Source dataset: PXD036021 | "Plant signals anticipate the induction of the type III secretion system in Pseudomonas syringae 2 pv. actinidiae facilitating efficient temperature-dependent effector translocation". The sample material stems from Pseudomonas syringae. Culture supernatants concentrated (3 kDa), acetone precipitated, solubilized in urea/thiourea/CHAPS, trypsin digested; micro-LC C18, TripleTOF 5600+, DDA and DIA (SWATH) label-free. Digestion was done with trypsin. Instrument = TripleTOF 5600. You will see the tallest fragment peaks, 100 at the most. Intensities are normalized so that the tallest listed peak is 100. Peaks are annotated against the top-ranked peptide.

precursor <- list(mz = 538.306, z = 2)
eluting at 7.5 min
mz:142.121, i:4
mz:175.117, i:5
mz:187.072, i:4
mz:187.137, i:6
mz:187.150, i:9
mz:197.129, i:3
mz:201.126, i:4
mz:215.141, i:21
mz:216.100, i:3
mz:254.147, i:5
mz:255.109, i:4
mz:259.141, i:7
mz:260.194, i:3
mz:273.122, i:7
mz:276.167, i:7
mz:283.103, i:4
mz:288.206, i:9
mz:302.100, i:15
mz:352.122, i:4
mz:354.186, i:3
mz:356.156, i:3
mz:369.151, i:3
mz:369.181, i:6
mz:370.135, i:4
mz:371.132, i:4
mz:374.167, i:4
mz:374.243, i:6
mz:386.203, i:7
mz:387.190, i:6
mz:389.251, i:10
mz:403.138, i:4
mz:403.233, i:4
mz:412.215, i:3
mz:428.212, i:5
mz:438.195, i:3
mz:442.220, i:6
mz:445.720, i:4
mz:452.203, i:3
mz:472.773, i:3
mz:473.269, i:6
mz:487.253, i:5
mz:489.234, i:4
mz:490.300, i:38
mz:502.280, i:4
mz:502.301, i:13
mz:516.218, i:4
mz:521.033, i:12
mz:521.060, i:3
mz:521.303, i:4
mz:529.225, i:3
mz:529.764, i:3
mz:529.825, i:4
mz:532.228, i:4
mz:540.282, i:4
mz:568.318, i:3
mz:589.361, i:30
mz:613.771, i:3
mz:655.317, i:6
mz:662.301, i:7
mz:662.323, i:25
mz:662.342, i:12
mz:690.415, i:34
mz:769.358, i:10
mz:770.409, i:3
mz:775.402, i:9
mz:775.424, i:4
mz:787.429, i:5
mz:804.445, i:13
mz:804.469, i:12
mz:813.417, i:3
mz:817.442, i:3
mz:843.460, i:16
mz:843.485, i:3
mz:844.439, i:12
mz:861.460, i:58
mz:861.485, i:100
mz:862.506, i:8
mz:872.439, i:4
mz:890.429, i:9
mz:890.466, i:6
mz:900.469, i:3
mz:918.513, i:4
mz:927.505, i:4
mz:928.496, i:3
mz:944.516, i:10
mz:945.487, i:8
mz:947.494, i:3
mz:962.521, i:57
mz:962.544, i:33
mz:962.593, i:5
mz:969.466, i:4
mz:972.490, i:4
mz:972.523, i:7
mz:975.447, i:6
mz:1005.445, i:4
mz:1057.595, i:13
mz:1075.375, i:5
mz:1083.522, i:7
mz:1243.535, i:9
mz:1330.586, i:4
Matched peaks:
861.485	y8
962.521	y9
490.300	y4
690.415	y6
589.361	y5
215.141	b2
843.460	y8-H2O
804.469	y7
844.439	y8-NH3
944.516	y9-H2O
389.251	y3
945.487	y9-NH3
276.167	y2
259.141	y2-NH3
273.122	int TGN
386.203	b4
369.181	b4-NH3
473.269	y4-NH3
787.429	y7-NH3
175.117	y1
254.147	b3-H2O
487.253	b5
374.167	int TGNT
255.109	int TGN-H2O
216.100	int NT
568.318	b6-H2O
197.129	b2-H2O
Rank 1: ITGNTVTITR
Conf.: likely
Other contenders: ITGNTVTLTR, unlikely
Mass alone cannot separate the I and L versions.